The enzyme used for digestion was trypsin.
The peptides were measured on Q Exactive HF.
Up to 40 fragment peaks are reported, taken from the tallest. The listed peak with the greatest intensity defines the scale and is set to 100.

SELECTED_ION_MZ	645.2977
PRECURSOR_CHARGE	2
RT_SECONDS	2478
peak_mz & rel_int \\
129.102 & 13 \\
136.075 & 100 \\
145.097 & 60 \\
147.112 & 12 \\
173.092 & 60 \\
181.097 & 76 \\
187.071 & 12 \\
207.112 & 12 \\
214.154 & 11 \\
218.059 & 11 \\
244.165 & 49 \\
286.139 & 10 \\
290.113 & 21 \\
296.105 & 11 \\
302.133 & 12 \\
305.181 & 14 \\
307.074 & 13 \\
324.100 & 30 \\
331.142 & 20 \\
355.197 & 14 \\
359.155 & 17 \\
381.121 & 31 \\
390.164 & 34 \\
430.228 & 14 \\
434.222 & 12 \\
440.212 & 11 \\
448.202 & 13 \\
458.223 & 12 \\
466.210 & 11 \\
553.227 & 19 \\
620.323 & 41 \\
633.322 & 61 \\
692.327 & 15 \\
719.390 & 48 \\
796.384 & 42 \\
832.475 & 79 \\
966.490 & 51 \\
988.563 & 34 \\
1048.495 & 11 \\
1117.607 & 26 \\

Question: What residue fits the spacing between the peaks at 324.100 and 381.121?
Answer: The residue matching the gap of 57.021 is glycine (G), residue mass 57.021.

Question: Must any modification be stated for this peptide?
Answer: Yes, it bears carbamidomethylation on C2.

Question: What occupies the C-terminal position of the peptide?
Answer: Lysine (K)

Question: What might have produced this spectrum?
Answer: YC[+57.0215]GIYPYEPK
How sure: very strong
Next best: none found

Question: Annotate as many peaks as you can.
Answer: 129.10 (y1-18), 136.08 (Y immonium), 147.11 (y1), 244.17 (y2), 296.11 (a2), 324.10 (b2), 331.14 (internal C[+57.0215]GI), 355.20 (y3-18), 381.12 (b3), 390.16 (internal PYE), 553.23 (internal YPYE), 633.32 (y5), 796.38 (y6), 966.49 (y8)
Another precursor seems to contribute: TAEGVIVSVESAK (2+, m/z 645.35): 173.09 (b2), 302.13 (b3), 305.18 (y3), 359.16 (b4), 434.22 (y4), 458.22 (b5), 620.32 (y6), 719.39 (y7), 832.48 (y8), 988.56 (y10), 1117.61 (y11)